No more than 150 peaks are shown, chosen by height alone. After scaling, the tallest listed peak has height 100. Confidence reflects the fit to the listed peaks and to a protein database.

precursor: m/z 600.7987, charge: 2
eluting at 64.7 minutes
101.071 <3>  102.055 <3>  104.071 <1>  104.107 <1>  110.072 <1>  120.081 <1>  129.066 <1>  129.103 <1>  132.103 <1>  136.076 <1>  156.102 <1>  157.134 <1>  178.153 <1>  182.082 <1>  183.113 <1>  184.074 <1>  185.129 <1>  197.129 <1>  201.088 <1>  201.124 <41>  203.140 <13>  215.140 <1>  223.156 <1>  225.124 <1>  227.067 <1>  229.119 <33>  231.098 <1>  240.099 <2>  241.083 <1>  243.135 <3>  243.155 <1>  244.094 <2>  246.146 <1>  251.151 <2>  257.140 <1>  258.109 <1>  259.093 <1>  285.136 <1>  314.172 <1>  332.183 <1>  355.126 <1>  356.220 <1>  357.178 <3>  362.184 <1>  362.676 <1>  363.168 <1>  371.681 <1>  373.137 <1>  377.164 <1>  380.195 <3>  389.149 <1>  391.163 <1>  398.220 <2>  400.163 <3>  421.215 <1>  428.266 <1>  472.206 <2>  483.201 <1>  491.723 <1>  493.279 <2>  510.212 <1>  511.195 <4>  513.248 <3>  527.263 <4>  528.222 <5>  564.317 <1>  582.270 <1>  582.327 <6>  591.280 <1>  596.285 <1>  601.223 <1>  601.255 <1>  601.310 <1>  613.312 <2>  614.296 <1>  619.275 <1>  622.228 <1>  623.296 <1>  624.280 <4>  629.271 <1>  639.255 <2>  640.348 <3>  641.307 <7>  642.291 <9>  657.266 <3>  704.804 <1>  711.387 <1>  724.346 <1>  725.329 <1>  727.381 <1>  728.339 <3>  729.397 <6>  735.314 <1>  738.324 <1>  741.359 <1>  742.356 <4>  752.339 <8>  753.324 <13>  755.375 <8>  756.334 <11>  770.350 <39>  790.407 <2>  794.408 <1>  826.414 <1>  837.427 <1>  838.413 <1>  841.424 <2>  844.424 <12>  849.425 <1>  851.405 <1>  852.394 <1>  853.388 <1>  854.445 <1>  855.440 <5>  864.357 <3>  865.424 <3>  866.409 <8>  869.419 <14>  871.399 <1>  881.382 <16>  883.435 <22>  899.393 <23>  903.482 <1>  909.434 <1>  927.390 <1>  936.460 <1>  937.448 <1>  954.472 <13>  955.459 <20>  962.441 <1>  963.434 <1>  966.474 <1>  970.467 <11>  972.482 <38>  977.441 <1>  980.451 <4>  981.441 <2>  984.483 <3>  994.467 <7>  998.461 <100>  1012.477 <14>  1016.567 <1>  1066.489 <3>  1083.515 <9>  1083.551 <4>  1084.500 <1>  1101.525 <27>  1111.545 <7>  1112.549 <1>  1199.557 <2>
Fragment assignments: y2 +IA at 203.140 | y3 +E at 332.183 | y5 +HL at 582.327 | y6 +F at 729.397 | y7 +D at 844.424 | y8 +Q at 972.482 | y9 +E at 1101.525 | b2 +VE at 229.119 | b3 +Q at 357.178 | b4 +D at 472.206 | b5 +F at 619.275 | b6 +H at 756.334 | b7 +L at 869.419 | b8 +E at 998.461 | b9 +I at 1111.545 | y2-H2O at 185.129 | y3-H2O at 314.172 | y5-H2O at 564.317 | y6-H2O at 711.387 | y7-H2O at 826.414 | y8-H2O at 954.472 | y8-NH3 at 955.459 | y9-H2O at 1083.515 | y9-NH3 at 1084.500 | b6-H2O at 738.324 | b7-H2O at 851.405 | b7-NH3 at 852.394 | b8-H2O at 980.451 | b8-NH3 at 981.441 | a2 at 201.124 | a5 at 591.280 | a6 at 728.339 | a7 at 841.424 | a8 at 970.467 | a9 at 1083.551 | LE-CO internal at 215.140 | HL-CO internal at 223.156 | LE-H2O internal at 225.124 | EQ-H2O internal at 240.099 | LE internal at 243.135 | QD internal at 244.094 | HL internal at 251.151 | FH-CO internal at 257.140 | EQ internal at 258.109 | FH internal at 285.136 | EQD-H2O internal at 355.126 | LEI internal at 356.220 | HLE-H2O internal at 362.184 | EQD internal at 373.137 | HLE internal at 380.195 | QDF internal at 391.163 | FHL internal at 398.220 | DFH internal at 400.163 | HLEI internal at 493.279 | DFHL internal at 513.248 | FHLE internal at 527.263 | QDFH internal at 528.222 | imm(Q) at 101.071 | imm(E) at 102.055 | imm(H) at 110.072 | imm(F) at 120.081 | b9 iso1 at 1112.549
Possible peptides:
1. VEQDFHLEIA (0.99)
Mods: none | Formula: C54H81N13O18 | Calculated monoisotopic mass: 1199.5823 Da | Error: +0.5 ppm | Intensity explained: 63% | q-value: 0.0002 | Protein match: Twinfilin-2 (TWF2, Q6IBS0) | Precursor neutral mass: 1199.583 Da

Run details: The sample is from Homo sapiens. The sample: strain: HCT116; material: colon cancer cells. Digestion enzyme: none used. The instrument in this experiment was Orbitrap Fusion Lumos.